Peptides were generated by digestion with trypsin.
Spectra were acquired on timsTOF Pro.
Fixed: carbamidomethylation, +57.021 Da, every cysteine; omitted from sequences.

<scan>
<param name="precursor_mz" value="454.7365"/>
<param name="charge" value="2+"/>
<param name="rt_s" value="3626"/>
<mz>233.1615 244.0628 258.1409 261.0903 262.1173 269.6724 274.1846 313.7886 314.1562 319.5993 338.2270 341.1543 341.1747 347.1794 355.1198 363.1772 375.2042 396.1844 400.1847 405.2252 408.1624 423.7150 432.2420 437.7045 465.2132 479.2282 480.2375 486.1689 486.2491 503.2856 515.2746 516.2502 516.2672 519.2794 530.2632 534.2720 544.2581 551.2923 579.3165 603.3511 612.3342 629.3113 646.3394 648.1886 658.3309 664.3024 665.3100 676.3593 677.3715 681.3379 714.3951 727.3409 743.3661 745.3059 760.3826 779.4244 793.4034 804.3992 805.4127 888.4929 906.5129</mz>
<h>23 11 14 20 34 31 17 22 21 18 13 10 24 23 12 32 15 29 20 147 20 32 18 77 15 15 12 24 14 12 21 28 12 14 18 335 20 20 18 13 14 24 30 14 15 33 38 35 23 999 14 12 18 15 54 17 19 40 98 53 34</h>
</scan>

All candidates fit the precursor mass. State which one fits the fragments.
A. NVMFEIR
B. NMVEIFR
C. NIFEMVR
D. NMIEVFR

C, NIFEMVR. Matching the b and y ions to the spectrum gives 0 for A, 0 for B, 6 for C and 0 for D.

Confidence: highly likely, 95%
Peak annotations: 274.1846 y2, 405.2252 y3, 534.2720 y4, 681.3379 y5, 341.1747 y5++, 375.2042 b3, 516.2672 y4-H2O, 664.3024 y5-NH3, 261.0903 int EM, 408.1624 int FEM